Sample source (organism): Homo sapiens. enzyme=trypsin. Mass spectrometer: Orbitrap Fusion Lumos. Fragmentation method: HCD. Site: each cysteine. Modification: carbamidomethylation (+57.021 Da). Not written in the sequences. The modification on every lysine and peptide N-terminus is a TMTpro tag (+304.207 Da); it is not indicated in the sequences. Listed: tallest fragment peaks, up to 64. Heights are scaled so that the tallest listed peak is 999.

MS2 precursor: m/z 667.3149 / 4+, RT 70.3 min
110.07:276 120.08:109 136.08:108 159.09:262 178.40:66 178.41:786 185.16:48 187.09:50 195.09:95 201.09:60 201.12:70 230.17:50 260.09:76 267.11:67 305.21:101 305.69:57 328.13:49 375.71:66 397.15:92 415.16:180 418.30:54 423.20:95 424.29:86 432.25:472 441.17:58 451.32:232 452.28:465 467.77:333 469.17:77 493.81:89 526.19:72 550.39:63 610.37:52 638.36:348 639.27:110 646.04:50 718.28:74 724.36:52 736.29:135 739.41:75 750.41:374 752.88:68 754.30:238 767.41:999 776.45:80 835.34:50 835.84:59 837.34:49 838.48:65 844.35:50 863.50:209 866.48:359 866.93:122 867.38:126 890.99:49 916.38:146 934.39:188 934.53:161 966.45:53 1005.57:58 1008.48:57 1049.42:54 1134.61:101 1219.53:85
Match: FWEVISDEHGIDPTGTYHGDS [near certain, 99%]
Mods: only the fixed ones
Formula: C113[13C]7H169N27[15N]2O40
Intensity explained: 55%
Bond coverage: 12 of 20
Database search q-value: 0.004
Measured neutral mass: 2665.230 Da
Annotated peaks:
mz,ion
110.07,imm(H)
120.08,imm(F)
136.08,imm(Y)
159.09,imm(W)
195.09,internal HG
201.12,internal IS
260.09,y3-H2O
267.11,internal EH
305.21,tag ion
397.15,y4-H2O
415.16,y4
423.20,internal HGID
424.29,a1
452.28,b1
469.17,internal SDEH
610.37,a2
638.36,b2
718.28,y7-H2O
724.36,b9++
736.29,y7
739.41,a3
752.88,b10++
767.41,b3
835.34,y16-H2O++
835.84,y16-H2O++ isotope
837.34,y8
838.48,a4
844.35,y16++
866.48,b4
866.93,b12++
916.38,y9-H2O
934.39,y9
1049.42,y10
1219.53,y12